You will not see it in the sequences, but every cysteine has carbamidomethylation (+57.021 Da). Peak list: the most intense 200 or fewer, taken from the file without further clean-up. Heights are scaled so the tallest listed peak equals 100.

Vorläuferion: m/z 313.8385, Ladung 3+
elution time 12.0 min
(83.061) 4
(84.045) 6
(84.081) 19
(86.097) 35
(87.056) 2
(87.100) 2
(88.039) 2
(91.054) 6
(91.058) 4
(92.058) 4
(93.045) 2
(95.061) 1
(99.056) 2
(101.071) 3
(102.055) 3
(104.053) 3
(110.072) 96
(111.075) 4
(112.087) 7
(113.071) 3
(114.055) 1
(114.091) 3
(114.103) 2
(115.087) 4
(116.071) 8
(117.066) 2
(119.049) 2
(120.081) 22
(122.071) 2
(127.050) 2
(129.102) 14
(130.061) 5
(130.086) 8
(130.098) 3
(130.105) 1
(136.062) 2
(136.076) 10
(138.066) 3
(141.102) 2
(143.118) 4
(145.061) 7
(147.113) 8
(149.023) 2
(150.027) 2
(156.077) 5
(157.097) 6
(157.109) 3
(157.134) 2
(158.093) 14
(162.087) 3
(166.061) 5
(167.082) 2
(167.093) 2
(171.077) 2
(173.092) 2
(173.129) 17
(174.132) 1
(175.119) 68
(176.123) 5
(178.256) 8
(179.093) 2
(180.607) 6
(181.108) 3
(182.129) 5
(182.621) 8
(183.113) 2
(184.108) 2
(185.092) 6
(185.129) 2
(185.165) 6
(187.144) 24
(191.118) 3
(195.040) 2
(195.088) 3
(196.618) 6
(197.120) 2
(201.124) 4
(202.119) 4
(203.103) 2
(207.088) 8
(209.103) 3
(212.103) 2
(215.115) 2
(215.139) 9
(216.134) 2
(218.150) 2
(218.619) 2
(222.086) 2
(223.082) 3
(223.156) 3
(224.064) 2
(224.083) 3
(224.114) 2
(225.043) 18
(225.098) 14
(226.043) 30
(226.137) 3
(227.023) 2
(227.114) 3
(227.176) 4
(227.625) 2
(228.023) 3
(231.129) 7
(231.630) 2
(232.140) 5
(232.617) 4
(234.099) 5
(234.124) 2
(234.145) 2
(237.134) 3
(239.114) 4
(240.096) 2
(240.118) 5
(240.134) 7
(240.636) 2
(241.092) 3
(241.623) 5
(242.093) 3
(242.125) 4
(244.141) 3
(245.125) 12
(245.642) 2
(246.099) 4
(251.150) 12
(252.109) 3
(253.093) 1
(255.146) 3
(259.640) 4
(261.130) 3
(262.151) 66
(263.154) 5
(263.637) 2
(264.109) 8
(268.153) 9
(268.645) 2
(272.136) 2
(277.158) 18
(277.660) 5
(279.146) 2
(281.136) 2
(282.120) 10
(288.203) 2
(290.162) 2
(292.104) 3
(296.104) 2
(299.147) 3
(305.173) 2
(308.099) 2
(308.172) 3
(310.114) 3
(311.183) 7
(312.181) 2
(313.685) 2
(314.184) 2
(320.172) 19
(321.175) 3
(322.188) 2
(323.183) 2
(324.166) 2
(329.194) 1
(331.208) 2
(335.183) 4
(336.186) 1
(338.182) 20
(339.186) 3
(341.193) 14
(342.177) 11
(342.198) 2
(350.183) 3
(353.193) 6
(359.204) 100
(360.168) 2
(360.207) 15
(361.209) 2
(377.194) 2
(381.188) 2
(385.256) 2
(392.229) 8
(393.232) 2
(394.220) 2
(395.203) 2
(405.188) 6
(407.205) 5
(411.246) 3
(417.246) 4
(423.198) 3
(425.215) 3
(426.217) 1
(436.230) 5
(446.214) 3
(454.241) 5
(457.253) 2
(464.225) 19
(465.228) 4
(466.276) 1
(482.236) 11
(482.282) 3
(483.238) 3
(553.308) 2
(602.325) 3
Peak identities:
175.119,y1 +R
262.151,y2 +S
359.204,y3 +P
602.325,y6 +SGV
201.124,b2 +SL
338.182,b3 +H
425.215,b4 +S
482.236,b5 +G
241.623,b5²⁺
157.109,y1-H2O
158.093,y1-NH3
244.141,y2-H2O
245.125,y2-NH3
341.193,y3-H2O
342.177,y3-NH3
183.113,b2-H2O
320.172,b3-H2O
407.205,b4-H2O
464.225,b5-H2O
232.617,b5-H2O²⁺
173.129,a2
454.241,a5
117.066,internal SG-CO
127.050,internal SG-H2O
129.102,internal GV-CO
145.061,internal SG
157.097,internal GV
167.082,internal PS-H2O
185.092,internal PS
207.088,internal HS-H2O
223.156,internal LH-CO
225.098,internal HS
251.150,internal LH
264.109,internal HSG-H2O
282.120,internal HSG
381.188,internal HSGV
395.203,internal LHSG
86.097,L/I immonium
110.072,H immonium
112.087,R-NH3 immonium
87.100,L/I immonium M+1
111.075,H immonium M+1
174.132,a2 M+1
176.123,y1 M+1
263.154,y2 M+1
321.175,b3-H2O M+1
339.186,b3 M+1
342.198,y3-H2O M+1
360.207,y3 M+1
361.209,y3 M+2
426.217,b4 M+1
465.228,b5-H2O M+1
483.238,b5 M+1
Possible identities:
- SLHSGVPSR - very high
Mass error: +0.3 ppm
Explained intensity: 54%
Bonds covered: 7 of 8
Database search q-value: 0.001
Observed mass: 938.494 Da
Order not shown by the fragments: S1-L2

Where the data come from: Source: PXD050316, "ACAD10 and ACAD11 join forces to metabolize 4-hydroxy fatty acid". Source species: Homo sapiens. Recorded for this sample: material: cell lysate affinity pull-down; extract: anti-HA pull-down. Protein digestion was performed with trypsin. Instrument used: Orbitrap Fusion Lumos. Fragmentation used: HCD.